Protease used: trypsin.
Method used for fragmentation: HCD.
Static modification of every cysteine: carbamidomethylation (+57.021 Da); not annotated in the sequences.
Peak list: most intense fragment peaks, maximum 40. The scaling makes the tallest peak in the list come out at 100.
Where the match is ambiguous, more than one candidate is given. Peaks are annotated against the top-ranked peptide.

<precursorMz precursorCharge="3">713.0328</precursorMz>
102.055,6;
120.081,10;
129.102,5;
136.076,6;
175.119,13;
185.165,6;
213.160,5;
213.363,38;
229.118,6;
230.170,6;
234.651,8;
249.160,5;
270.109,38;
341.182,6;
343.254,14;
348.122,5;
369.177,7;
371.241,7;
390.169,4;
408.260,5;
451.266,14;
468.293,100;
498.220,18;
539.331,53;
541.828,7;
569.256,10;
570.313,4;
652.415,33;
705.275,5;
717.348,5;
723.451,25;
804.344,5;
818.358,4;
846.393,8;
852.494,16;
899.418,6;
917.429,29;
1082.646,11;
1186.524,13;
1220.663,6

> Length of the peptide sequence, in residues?
Residue count: 20.

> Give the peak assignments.
ion	m/z
y1	175.119
y3	371.241
y4	468.293
y4++	234.651
y5	539.331
y6	652.415
y7	723.451
y8	852.494
y12	1220.663
b2	213.160
b5	570.313
b6	717.348
b7	846.393
b8	917.429
b11	1186.524
y4-NH3	451.266
b8-H2O	899.418
a2	185.165
internal VE	229.118
internal PGD	270.109
internal M[+15.9949]EA	348.122
internal PGDV	369.177
internal ELM[+15.9949]	390.169
internal PGDVE	498.220
internal PGDVEA	569.256
imm E	102.055

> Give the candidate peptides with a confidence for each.
  LVDELM[+15.9949]EAPGDVEALAPPVR (almost certain, 99%)

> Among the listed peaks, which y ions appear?
y1, y3, y4, y5, y6, y7, y8 and y12.

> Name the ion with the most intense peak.
The signal at m/z 468.293 corresponds to y4, namely the last 4 residues (PPVR), charge 1+.